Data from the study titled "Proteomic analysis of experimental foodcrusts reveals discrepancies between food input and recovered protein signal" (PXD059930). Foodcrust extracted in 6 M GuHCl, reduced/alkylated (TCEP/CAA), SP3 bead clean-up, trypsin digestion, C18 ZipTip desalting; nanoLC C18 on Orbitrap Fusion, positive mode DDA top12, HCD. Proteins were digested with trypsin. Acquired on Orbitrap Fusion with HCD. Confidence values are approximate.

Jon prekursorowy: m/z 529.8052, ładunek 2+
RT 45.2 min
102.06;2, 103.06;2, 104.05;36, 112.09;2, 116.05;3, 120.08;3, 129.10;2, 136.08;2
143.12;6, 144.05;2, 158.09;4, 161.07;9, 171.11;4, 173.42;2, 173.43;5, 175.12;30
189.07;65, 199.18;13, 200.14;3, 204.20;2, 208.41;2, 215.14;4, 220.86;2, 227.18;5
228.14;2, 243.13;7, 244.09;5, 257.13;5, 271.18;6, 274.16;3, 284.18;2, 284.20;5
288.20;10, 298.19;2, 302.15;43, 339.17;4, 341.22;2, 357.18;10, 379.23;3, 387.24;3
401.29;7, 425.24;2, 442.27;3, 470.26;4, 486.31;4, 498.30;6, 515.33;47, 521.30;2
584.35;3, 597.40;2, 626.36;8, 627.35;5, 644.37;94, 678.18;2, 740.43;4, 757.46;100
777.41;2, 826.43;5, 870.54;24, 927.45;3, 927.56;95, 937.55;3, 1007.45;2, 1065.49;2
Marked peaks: y1+ (175.12) | y2+ (288.20) | y3+ (401.29) | y6+ (757.46) | y6++ (379.23) | y7+ (870.54) | y8+ (927.56) | b2+ (189.07) | b3+ (302.15) | y1-NH3+ (158.09) | y2-NH3+ (271.18) | y6-NH3+ (740.43) | a2+ (161.07) | a3+ (274.16) | prec-NH3++ (521.30) | internal GL-CO (143.12) | internal GL (171.11) | internal LL-CO (199.18) | internal VQ-CO (200.14) | internal EL-CO (215.14) | internal LL (227.18) | internal VQ (228.14) | internal EL (243.13) | internal VQE-H2O (339.17) | internal LVQ (341.22) | internal VQE (357.18) | internal LVQE (470.26) | E immonium (102.06) | M immonium (104.05) | R-NH3 immonium (112.09)
Best candidate: MGLVQELLR, almost certain, 99%
Modifications: none
Mass error: +0.4 ppm
Intensity explained: 68%
Backbone bonds with an ion: 6 of 8
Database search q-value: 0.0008
From protein: Sterile alpha motif domain-containing protein 10 (LOC106567225, A0A1S3LMI2)
Species: Salmo salar
Neutral mass: 1057.596 Da
Stretches of unproven order: V4-E6